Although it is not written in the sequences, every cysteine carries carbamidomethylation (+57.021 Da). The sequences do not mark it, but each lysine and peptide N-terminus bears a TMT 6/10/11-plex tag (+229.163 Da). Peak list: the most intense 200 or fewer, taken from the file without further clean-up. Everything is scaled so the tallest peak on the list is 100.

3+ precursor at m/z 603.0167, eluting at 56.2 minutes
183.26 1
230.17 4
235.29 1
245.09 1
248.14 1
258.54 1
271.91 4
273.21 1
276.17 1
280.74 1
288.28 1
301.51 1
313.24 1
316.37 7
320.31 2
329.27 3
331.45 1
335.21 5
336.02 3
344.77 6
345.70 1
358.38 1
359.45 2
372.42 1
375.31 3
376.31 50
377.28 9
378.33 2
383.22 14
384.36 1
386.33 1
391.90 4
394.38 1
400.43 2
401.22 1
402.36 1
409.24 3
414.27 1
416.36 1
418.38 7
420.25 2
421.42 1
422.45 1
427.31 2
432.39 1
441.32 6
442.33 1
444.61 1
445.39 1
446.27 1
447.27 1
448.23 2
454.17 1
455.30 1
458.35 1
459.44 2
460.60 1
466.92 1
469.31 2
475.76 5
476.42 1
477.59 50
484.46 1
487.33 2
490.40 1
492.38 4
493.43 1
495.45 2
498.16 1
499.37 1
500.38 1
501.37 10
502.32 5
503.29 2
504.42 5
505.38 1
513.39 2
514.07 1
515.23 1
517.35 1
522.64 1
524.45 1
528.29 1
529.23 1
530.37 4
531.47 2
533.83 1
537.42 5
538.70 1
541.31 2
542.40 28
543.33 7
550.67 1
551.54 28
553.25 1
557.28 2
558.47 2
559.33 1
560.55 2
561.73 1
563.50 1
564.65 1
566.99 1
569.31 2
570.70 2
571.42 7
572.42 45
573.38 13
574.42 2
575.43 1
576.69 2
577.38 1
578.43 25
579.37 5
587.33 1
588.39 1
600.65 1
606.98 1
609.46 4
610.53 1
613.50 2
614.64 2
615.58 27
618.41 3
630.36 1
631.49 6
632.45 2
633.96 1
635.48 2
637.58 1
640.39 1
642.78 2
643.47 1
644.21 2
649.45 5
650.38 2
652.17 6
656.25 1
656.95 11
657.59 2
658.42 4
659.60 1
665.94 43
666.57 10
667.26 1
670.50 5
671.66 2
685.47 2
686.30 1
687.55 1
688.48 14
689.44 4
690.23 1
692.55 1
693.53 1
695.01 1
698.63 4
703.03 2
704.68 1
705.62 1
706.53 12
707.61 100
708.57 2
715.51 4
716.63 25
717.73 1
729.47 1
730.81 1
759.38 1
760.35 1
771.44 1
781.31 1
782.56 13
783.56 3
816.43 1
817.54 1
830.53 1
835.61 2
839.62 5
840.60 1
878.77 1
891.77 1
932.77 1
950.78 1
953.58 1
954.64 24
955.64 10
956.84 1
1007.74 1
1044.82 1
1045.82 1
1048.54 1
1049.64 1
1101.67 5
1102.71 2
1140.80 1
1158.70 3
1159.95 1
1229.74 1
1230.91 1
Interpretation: TAVAPLGDFGATTK - 0.99
Formula: C76[13C]8H137N17[15N]2O24
Matched intensity: 66%
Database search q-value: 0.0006
Species: Pelagomonas calceolata
Residues the ladder does not order: T1-V3, P5-L6
Ions assigned: y1 at 376.31, y3 at 578.43, y4 at 649.45, y5 at 706.53, y6^2+ at 427.31, y10^2+ at 618.41, b3 at 501.37, b4 at 572.42, b6 at 782.56, b7 at 839.62, b8 at 954.64, b9 at 1101.67, b9^2+ at 551.54, b10 at 1158.70, b11^2+ at 615.58, b12^2+ at 665.94, b13^2+ at 716.63, y2-18 at 459.44, y4-18 at 631.49, y5-18 at 688.48, b9-18^2+ at 542.40, b12-18^2+ at 656.95, b13-18^2+ at 707.61, b8^2+ or y2 at 477.59, y1 iso1 at 377.28, y2-18 iso1 at 460.60, b3 iso1 at 502.32, b4 iso1 at 573.38, y3 iso1 at 579.37, y4 iso1 at 650.38, b6 iso1 at 783.56, b7 iso1 at 840.60, b8 iso1 at 955.64, b9 iso1 at 1102.71

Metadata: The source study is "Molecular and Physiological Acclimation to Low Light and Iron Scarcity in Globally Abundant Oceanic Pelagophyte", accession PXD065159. Sample species: Pelagomonas calceolata. Sample details: strain: CCMP1756; material: cells; medium: Aquil synthetic seawater; mixed conditions: iron replete, deplete and resupply at high and low light, day and night, plus pooled reference; fraction: 4. The proteins were cleaved with trypsin. Mass spectrometer LTQ Orbitrap Velos, fragmentation CID. Fragment tolerance: 0.5 m/z.